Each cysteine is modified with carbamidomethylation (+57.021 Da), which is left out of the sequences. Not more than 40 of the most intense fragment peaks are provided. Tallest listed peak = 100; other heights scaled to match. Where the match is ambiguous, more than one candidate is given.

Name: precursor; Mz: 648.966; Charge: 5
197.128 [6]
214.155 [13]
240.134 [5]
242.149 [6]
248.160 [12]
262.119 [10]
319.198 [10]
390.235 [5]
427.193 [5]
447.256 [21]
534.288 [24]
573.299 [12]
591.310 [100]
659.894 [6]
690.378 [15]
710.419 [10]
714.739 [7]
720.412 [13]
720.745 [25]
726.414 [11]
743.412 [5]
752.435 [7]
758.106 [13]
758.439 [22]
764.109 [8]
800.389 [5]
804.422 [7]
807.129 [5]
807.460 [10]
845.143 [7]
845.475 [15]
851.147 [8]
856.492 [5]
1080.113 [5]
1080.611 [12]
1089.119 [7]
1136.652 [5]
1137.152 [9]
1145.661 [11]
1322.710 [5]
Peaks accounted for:
248.160 → y2
319.198 → y3
390.235 → y4
447.256 → y5
534.288 → y6
591.310 → y7
690.378 → y8
804.422 → y9
1322.710 → y24 2+
242.149 → b2
1089.119 → b18 2+
726.414 → b18 3+
1145.661 → b19 2+
764.109 → b19 3+
851.147 → b21 3+
573.299 → y7-H2O
743.412 → b6-NH3
856.492 → b7-NH3
1080.113 → b18-H2O 2+
1080.611 → b18-NH3 2+
1136.652 → b19-H2O 2+
1137.152 → b19-NH3 2+
214.155 → a2
262.119 → int(FN)
Candidates:
1. QILNKYLVEKSDLLVRYTIFNVGSGAATK, 90%
Elemental formula: C148H242N38O43 | Explained intensity: 67% | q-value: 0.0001 | From protein: Translocon-associated protein subunit beta (SsRbeta, Q9VUZ0) | Residues: 33-61 | Organism: Drosophila melanogaster | Neutral mass: 3239.794 Da | Order taken from the database: Q1-I2, L3-K5, Y6-T18, T28-K29

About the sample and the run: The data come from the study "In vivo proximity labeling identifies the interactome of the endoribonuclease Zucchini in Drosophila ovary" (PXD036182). Species: Drosophila melanogaster. Conditions of this sample: material: ovary; genotype: transgenic Zucchini-TurboID; treatment: bait: Zucchini-TurboID; extract: streptavidin-enriched biotinylated peptides. The protease here was trypsin. Instrument: Orbitrap Eclipse, HCD.